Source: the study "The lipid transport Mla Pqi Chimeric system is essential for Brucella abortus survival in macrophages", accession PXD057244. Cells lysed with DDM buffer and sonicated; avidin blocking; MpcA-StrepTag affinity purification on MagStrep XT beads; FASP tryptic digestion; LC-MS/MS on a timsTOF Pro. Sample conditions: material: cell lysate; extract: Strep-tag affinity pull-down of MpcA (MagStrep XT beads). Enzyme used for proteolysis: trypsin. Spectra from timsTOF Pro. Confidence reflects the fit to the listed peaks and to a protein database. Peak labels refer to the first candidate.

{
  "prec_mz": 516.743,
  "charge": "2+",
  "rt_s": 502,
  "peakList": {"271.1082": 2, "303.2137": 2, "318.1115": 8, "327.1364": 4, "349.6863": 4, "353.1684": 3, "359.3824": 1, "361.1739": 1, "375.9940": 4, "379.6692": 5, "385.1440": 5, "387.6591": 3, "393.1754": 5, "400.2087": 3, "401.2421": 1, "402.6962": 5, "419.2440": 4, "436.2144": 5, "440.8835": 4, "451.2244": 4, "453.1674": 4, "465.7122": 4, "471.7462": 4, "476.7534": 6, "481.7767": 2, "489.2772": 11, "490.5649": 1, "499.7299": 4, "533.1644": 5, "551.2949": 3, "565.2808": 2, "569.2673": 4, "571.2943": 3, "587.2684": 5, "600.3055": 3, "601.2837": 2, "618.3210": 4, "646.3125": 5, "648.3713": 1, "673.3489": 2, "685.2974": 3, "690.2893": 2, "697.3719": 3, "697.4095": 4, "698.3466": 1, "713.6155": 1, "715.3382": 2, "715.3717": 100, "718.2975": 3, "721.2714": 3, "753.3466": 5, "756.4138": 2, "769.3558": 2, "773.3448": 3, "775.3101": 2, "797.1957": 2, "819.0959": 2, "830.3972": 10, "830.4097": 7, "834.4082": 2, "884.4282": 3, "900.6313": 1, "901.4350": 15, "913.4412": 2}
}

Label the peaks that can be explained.
y2+ 303.21
y4+ 489.28
y5+ 618.32
y6+ 715.37
y7+ 830.40
y8+ 901.44
y8++ 451.22
b3+ 318.11
y5-H2O+ 600.31
y6-NH3+ 698.35
internal-PEADR 569.27

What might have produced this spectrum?
* MADPEADRK (prob. 0.99)

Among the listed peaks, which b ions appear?
b3.

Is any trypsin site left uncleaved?
1, after R8.

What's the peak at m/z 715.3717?
The m/z 715.3717 peak is y6+, meaning the last 6 residues (PEADRK), charge 1+.